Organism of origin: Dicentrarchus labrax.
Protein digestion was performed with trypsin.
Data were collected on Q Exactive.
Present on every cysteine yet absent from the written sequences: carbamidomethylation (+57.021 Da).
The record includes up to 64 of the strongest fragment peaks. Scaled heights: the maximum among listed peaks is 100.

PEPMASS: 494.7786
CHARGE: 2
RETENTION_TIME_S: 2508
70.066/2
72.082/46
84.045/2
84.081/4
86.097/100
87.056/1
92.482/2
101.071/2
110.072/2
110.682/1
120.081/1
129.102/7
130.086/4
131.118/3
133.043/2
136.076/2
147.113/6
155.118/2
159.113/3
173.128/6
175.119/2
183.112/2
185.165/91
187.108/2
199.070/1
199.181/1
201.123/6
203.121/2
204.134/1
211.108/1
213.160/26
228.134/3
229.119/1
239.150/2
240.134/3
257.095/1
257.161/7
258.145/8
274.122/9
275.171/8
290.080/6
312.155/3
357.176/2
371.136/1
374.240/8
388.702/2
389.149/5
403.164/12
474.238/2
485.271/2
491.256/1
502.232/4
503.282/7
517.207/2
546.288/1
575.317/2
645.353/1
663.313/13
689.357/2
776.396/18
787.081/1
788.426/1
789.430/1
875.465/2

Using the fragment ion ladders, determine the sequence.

The precursor is at m/z 494.7786, its charge is 2+, and its neutral mass is 987.543 Da.

In the y series, reading runs from the C-terminus and begins at water plus a proton (19.018):
y1 147.113: +128.095 = K
y2 275.171: +128.058 = Q
y3 374.240: +99.069 = V
y4 503.282: +129.042 = E
y5 663.313: +160.031 = C(+57.02)
y6 776.396: +113.083 = L/I
y7 875.465: +99.069 = V
Last y -> MH+ (whole peptide): 113.08 = L/I

Sequence matched: LVLCEVQK (theoretical mass 987.542 Da). These steps cannot tell L from I.

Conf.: 99%
Peak assignments: 147.113 is y1 | 275.171 is y2 | 374.240 is y3 | 503.282 is y4 | 663.313 is y5 | 776.396 is y6 | 388.702 is y6++ | 875.465 is y7 | 213.160 is b2 | 129.102 is y1-H2O | 130.086 is y1-NH3 | 257.161 is y2-H2O | 258.145 is y2-NH3 | 485.271 is y4-H2O | 185.165 is a2 | 201.123 is int(EV-CO) | 211.108 is int(EV-H2O) | 228.134 is int(VQ) | 229.119 is int(EV) | 274.122 is int(LC) | 290.080 is int(CE) | 357.176 is int(EVQ) | 371.136 is int(CEV-H2O) | 389.149 is int(CEV) | 403.164 is int(LCE) | 502.232 is int(VLCE) | 517.207 is int(CEVQ) | 72.082 is immonium V | 84.045 is immonium E-H2O | 84.081 is immonium K-NH3 | 86.097 is immonium L/I | 101.071 is immonium Q | 133.043 is immonium C(cam)